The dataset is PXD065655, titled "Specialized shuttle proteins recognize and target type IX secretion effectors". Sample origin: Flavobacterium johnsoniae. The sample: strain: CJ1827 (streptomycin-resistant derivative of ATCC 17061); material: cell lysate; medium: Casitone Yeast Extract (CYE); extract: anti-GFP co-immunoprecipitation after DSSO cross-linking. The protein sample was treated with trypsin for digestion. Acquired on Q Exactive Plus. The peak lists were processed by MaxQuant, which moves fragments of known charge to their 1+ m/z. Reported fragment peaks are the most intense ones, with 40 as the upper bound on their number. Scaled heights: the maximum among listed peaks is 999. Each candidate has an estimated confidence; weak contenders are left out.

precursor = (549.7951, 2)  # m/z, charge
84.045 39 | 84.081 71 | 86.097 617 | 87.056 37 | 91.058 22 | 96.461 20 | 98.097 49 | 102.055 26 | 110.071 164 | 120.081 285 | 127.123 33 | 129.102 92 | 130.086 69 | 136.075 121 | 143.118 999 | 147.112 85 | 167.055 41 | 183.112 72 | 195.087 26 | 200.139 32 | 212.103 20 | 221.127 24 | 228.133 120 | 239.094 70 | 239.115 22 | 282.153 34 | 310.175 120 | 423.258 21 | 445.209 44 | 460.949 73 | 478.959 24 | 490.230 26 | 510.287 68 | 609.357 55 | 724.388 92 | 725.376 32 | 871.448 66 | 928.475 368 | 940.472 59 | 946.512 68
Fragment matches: 84.08: K-NH3 immonium | 86.10: L/I immonium | 120.08: F immonium | 129.10: y1-H2O | 130.09: y1-NH3 | 136.08: Y immonium | 143.12: a1 | 147.11: y1 | 200.14: a2 | 228.13: b2 | 310.18: y2 | 423.26: y3 | 490.23: b4 | 510.29: y4 | 609.36: y5 | 724.39: y6 | 871.45: y7 | 928.48: y8
Match: [Carbamidomethyl]-IGFDVSLYK, probability 85%
Elemental formula: C52H79N11O15; Precursor error: -0.1 ppm; Explained intensity: 77%; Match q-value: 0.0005; From protein: SusC-like TonB-dependent receptor (Fjoh_0403, A5FMY7); Residues: 758-766; Organism: Flavobacterium johnsoniae; Residues the ladder does not order: none